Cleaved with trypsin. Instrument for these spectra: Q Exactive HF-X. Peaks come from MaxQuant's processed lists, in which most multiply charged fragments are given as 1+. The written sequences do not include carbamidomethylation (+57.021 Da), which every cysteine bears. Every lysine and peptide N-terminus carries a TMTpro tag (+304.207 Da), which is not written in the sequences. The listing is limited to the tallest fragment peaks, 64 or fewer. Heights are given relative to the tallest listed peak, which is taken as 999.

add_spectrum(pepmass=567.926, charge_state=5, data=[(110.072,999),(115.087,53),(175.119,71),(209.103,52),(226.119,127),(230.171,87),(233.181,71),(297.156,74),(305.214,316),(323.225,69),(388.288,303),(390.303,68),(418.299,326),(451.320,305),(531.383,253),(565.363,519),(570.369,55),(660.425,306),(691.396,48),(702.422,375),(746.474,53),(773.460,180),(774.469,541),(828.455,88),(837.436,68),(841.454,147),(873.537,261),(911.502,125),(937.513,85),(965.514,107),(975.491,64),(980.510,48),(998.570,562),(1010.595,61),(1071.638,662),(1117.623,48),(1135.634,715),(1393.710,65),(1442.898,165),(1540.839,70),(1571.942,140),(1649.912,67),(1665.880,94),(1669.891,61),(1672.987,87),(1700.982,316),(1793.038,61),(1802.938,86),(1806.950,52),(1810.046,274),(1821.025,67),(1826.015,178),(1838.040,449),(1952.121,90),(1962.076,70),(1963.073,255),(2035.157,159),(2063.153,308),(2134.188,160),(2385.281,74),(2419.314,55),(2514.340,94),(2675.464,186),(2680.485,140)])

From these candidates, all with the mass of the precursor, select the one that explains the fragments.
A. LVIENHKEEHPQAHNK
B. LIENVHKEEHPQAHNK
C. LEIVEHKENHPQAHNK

The answer is B. Matching b and y ions: 19 for A, 22 for B and 13 for C.

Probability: 99%
Peaks accounted for:
imm(H)	110.07
int. AH	209.10
int. PQ	226.12
int. PQA	297.16
intact tag	305.21
a1	390.30
b1	418.30
y1	451.32
b2	531.38
y2	565.36
int. HK	570.37
b3	660.43
int. KEE	691.40
y3	702.42
a4	746.47
y4	773.46
b4	774.47
int. HKEE	828.46
b5	873.54
y6	998.57
b6	1010.60
y7	1135.63
y9	1393.71
b7	1442.90
b8	1571.94
a9	1672.99
b9	1700.98
a10	1810.05
b10-NH3	1821.03
y10	1826.02
b10	1838.04
y11	1963.07
a12	2035.16
b12	2063.15
b13	2134.19
b15	2385.28